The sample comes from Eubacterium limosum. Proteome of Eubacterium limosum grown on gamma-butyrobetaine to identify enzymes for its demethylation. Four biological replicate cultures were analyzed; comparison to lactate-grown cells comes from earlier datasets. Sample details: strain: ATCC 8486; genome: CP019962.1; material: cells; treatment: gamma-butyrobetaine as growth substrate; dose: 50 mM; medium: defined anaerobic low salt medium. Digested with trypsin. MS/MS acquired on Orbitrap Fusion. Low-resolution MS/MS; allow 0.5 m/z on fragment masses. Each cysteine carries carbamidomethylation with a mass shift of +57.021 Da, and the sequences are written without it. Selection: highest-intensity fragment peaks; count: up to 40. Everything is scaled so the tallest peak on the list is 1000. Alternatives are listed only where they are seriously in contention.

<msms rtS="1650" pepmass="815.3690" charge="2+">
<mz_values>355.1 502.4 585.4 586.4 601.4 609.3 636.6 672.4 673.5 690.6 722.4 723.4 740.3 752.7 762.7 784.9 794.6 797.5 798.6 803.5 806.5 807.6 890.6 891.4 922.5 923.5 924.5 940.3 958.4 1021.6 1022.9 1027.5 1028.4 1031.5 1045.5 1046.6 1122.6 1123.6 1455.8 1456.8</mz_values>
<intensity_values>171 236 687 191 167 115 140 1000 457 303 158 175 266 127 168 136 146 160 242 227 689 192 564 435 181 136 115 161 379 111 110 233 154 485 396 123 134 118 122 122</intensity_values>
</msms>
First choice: SYQETMSMSPEAIR [very high, 98%]
Bond coverage: 7 of 13
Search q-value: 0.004
Organism: Eubacterium limosum
Residues the ladder does not order: S1-Y2, Q3-E4, P10-R14
Peak assignments:
y_9-H2O++ 502.4
y_5 585.4
y_5 iso1 586.4
b_5 609.3
y_6 672.4
y_6 iso1 673.5
y_12++ 690.6
b_6-H2O 722.4
b_6-NH3 723.4
b_6 740.3
y_7 803.5
prec-H2O++ 806.5
y_8 890.6
b_8-H2O 940.3
b_8 958.4
y_9 1021.6
b_9 1045.5
b_9 iso1 1046.6
y_10 1122.6
y_10 iso1 1123.6